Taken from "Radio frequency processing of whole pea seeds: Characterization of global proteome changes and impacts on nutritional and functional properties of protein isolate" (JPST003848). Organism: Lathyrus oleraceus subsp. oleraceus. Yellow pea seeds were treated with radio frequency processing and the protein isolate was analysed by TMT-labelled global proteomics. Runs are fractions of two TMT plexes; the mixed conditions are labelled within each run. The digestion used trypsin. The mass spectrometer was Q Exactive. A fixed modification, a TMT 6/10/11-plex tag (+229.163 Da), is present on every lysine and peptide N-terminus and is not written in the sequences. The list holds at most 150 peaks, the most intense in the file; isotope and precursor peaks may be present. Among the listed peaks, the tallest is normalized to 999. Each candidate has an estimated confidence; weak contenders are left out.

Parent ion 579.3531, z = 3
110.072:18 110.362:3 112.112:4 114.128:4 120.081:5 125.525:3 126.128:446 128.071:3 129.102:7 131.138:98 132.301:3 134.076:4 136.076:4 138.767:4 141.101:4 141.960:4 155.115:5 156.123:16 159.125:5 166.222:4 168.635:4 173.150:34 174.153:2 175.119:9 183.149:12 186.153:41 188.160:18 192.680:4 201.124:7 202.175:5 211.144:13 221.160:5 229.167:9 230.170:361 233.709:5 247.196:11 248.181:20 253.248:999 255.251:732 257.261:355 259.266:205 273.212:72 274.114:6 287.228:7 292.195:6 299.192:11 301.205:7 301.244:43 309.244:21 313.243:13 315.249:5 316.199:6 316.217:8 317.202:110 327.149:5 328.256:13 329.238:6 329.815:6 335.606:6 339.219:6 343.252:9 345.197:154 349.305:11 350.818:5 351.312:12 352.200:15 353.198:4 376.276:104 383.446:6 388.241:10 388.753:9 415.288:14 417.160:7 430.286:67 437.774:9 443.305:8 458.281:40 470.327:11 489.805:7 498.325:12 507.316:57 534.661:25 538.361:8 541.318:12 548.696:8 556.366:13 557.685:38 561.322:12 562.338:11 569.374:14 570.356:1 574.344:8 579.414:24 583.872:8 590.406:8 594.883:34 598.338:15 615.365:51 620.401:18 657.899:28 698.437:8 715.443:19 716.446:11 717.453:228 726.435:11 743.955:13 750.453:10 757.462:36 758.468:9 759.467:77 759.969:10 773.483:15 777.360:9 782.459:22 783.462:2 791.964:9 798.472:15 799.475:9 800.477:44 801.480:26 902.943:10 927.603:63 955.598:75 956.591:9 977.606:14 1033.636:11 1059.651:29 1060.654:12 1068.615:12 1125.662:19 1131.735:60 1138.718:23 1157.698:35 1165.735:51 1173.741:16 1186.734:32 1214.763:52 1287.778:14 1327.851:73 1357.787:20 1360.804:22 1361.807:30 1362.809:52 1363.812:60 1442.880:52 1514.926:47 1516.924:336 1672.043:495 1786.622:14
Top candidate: DLM[+15.9949]GKPLMK
Chance of being right: 90%
Other possibilities: none close
Precursor error: +1.7 ppm
Bond coverage: 7 of 8
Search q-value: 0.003
Observed mass: 1735.037 Da
Stretches of unproven order: G4-K5
Ions assigned: 126.128 is reporter, 230.170 is cleaved tag, 717.453 is y4, 345.197 is b1, 317.202 is a1, 376.276 is y1, 131.138 is reporter, 955.598 is b5-CH4SO, 1327.851 is y8-CH4SO, 430.286 is a2, 1131.735 is y6, 507.316 is y2, 1214.763 is y7-CH4SO, 615.365 is b7²⁺, 1165.735 is b7-CH4SO, 458.281 is b2, 620.401 is y3, 598.338 is b4-CH4SO, 541.318 is b3-CH4SO